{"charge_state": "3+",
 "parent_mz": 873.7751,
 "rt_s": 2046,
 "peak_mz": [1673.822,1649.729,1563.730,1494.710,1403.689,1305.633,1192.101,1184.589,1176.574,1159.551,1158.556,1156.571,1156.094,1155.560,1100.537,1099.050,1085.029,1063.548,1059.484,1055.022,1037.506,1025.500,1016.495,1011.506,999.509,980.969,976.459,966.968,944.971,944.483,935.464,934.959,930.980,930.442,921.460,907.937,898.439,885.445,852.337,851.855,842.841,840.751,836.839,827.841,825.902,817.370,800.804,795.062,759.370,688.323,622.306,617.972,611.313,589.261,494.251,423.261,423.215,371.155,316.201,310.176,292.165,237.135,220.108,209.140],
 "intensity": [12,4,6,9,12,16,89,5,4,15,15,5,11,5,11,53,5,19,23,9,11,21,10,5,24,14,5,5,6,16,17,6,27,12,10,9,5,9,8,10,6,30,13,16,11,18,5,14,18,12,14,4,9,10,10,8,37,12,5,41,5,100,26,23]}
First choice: VHWAQHPLRPEFAESTYFLYK
Match confidence: 99%
Formula: C126H175N31O31 | Precursor mass error: -1.4 ppm | Share of listed intensity explained: 61% | Backbone bonds with an ion: 12 of 20 | Source protein: ER degradation-enhancing alpha-mannosidase-like protein 3 (EDEM3, Q9BZQ6) | Position in protein: 395-415 | Observed mass: 2618.303 Da | Order taken from the database: P7-L8, P10-E14, S15-Y17, Y20-K21
Assignments:
- a2, 209.140
- b2, 237.135
- y2-H2O, 292.165
- y2, 310.176
- b3, 423.215
- y3, 423.261
- b4, 494.251
- b5, 622.306
- b6, 759.370
- y19+++, 795.062
- y13++, 825.902
- y20+++, 840.751
- y7, 921.460
- y15++, 930.980
- b16-H2O++, 934.959
- b16-NH3++, 935.464
- y16++, 999.509
- b17-H2O++, 1016.495
- b17++, 1025.500
- y17-NH3++, 1055.022
- y17++, 1063.548
- b18++, 1099.050
- b19++, 1155.560
- y19++, 1192.101
- y12, 1494.710

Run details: In terms of species, the sample is from Homo sapiens. Sample details: run type: fraction series; strain: Hep3B; material: cells; health: hepatocellular carcinoma; method: Q Exactive, data-dependent LC-MS/MS; fraction: fraction 16. Frag. method: HCD.